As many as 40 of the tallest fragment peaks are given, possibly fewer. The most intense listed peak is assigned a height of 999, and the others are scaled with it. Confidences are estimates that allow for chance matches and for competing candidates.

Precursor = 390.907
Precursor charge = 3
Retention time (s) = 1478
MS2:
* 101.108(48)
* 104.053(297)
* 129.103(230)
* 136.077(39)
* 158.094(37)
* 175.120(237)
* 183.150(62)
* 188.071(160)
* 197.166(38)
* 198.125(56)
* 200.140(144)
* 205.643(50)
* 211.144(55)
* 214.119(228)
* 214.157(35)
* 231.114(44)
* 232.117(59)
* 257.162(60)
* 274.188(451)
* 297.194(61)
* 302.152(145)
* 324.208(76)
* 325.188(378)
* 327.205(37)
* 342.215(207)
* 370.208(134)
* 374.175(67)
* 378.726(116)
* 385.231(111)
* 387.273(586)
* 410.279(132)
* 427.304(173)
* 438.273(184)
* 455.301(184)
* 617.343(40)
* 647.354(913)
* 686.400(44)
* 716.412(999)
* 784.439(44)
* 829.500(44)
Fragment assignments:
ion	m/z
y1	175.120
y2	274.188
y3	387.273
y6	716.412
y7	829.500
b3	342.215
b4	455.301
b7	784.439
y1-17	158.094
y2-17	257.162
b2-17	211.144
b3-18	324.208
b3-17	325.188
b4-17	438.273
a1	101.108
a4	427.304
p-17^3	385.231
int(VN)	214.119
int(VNI)	327.205
immonium Y	136.077
Peptide matches:
1) KVNIPS(-h2o)YLVR | high
PTMs: dehydration on S6; Formula: C55H91N15O13; Monoisotopic mass: 1169.6921 Da; Matched intensity: 60%; Bond coverage: 5 of 9; Protein: Small ribosomal subunit protein uS4 (rpsD, A0A1M6GAD1); Measured neutral mass: 1169.699 Da

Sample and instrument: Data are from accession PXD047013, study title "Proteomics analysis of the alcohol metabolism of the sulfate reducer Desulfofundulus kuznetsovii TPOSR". The origin of the sample is Desulfofundulus sp. TPOSR. Experimental condition: strain: TPOSR (DSM 110707); genome: GCF_011393055.1; material: cells; treatment: lactate (20 mM) as electron donor; time: mid-exponential phase. The protein sample was treated with trypsin for digestion. Measured on Orbitrap Exploris 480 (HCD).